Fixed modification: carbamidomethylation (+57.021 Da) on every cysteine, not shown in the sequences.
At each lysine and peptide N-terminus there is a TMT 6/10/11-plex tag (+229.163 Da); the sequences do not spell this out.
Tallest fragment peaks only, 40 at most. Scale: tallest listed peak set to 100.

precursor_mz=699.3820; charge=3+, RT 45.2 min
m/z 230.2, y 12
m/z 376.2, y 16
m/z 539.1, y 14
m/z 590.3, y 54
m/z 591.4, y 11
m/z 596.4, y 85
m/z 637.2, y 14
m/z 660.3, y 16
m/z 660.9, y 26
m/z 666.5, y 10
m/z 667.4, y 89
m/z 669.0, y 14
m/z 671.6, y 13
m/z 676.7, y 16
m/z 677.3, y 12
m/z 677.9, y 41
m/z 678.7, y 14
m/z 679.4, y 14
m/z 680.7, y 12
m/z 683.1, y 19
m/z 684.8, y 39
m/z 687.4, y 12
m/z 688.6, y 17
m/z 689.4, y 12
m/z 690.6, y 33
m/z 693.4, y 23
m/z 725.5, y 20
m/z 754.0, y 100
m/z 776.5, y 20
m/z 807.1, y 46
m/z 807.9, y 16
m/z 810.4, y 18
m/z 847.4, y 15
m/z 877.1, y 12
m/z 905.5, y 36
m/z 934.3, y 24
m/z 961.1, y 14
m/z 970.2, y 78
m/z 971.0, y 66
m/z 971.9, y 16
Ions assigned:
376.2 y1
539.1 b5++
590.3 b3 or y3
596.4 b6++
660.9 b7++
693.4 parent-H2O+++
754.0 b9++ or y9++
776.5 y5
810.4 b10++
877.1 y11++
905.5 y6
Best candidate: NMN[+0.9840]KEDEGEITK [90%]; or N[+0.9840]MNKEDEGEITK [5%]
Localization is not certain.
Formula: C80[13C]12H153N18[15N]3O31S | Calculated mass: 2095.1076 Da | Matched intensity: 36% | Bonds covered: 6 of 11 | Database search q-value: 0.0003 | Precursor neutral mass: 2095.124 Da

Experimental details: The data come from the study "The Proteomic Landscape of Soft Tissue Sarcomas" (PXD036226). The specimen is from Homo sapiens. Digestion enzyme: trypsin. Acquired on Orbitrap Fusion Lumos with CID. Fragment tolerance: 0.5 m/z.